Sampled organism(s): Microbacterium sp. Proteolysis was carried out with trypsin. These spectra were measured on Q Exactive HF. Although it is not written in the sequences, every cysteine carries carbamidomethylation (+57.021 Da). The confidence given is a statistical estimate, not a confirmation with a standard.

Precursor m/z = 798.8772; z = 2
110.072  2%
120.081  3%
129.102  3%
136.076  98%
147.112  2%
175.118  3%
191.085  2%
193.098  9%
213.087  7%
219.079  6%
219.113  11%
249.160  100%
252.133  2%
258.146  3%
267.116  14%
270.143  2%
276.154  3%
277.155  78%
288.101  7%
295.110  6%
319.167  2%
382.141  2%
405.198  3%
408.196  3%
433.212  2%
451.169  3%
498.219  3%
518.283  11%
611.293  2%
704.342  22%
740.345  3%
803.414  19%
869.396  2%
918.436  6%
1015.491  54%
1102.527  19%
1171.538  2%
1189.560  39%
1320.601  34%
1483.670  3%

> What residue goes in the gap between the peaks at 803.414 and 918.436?
Observed difference: 115.022. Matching residue: aspartate (D). Residue mass: 115.027.

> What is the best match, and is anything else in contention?
IYMSSPDVGELEEK
Estimated probability: 99%

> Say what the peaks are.
129.10 y1-H2O+ | 136.08 imm. Y | 147.11 y1+ | 191.09 int(MS-CO) | 213.09 int(PD) | 219.08 int(MS) | 249.16 a2+ | 258.15 y2-H2O+ | 267.12 int(YM-CO) | 276.15 y2+ | 277.16 b2+ | 295.11 int(YM) | 382.14 int(YMS) | 405.20 y3+ | 408.20 b3+ | 498.22 int(PDVGE) | 518.28 y4+ | 704.34 y6+ | 803.41 y7+ | 918.44 y8+ | 1015.49 y9+ | 1102.53 y10+ | 1171.54 y11-H2O+ | 1189.56 y11+ | 1320.60 y12+ | 1483.67 y13+